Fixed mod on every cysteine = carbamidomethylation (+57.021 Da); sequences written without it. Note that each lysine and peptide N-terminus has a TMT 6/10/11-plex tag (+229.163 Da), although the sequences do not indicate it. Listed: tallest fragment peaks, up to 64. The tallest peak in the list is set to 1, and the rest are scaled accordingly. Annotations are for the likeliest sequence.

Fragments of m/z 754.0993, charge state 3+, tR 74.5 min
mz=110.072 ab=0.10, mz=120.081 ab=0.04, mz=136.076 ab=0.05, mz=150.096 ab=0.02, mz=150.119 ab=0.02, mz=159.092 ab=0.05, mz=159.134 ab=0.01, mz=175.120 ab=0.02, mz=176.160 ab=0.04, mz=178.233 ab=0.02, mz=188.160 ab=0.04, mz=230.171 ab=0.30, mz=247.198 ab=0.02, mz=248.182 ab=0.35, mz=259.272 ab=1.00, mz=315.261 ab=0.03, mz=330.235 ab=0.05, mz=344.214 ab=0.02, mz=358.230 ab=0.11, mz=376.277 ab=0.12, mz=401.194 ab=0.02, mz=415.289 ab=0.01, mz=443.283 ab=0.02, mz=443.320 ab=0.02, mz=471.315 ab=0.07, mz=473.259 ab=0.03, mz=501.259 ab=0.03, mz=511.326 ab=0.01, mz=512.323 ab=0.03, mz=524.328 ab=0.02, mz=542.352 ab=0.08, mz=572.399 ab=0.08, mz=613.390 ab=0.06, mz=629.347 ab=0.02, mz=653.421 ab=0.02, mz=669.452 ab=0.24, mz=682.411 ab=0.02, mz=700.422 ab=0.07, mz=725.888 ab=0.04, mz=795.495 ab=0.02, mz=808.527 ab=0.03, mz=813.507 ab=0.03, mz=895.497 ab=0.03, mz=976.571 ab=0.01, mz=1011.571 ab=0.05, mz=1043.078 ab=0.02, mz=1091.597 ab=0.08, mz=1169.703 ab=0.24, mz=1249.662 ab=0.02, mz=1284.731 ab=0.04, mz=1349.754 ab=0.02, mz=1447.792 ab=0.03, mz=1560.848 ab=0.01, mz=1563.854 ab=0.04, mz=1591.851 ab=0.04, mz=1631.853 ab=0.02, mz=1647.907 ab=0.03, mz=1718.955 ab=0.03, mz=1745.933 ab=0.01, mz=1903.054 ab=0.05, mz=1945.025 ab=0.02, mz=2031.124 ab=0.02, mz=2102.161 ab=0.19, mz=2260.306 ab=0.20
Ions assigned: 376.28: y_1+ +K, 572.40: y_3+ +PV, 669.45: y_4+ +P, 1169.70: y_8+, 1284.73: y_9+ +D, 1447.79: y_10+ +Y, 1647.91: y_12+ +SL, 1718.96: y_13+ +A, 895.50: y_14++ +A, 358.23: b_1+ +Q, 471.32: b_2+ +L, 542.35: b_3+ +A, 613.39: b_4+ +A, 700.42: b_5+ +S, 813.51: b_6+ +L, 976.57: b_7+ +Y, 1091.60: b_8+ +D, 1249.66: b_10+ +TG, 1591.85: b_12+ +WR, 808.53: y_5-NH3+, 682.41: b_5-H2O+, 795.50: b_6-H2O+, 330.24: a_1+, 443.32: a_2+, 1563.85: a_12+, 2260.31: parent+, 501.26: int(TGWR), 136.08: immonium Y, 159.09: immonium W, 230.17: cleaved tag
Peptide matches:
1. QLAASLYDTGWRPPVK - very strong, 99%
Chemical formula: C99[13C]8H168N24[15N]2O27
Share of listed intensity explained: 48%
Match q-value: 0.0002
From protein: Probable 3-hydroxyacyl-CoA dehydrogenase (fadN, O32178)
Protein positions: 683-698
Species: Bacillus subtilis
Neutral mass: 2259.276 Da

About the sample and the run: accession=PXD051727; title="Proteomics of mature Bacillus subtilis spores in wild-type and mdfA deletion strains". The sample was obtained from Bacillus subtilis PY79. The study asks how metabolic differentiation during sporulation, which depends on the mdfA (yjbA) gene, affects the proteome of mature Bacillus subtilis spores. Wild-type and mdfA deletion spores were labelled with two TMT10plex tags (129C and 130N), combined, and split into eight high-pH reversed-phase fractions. Sample details: strain: PY79; material: mature spores; extract: high pH reversed-phase peptide fraction; fraction: 7. Peptides were produced with trypsin as the protease. The mass spectrometer used for acquisition was Orbitrap Fusion.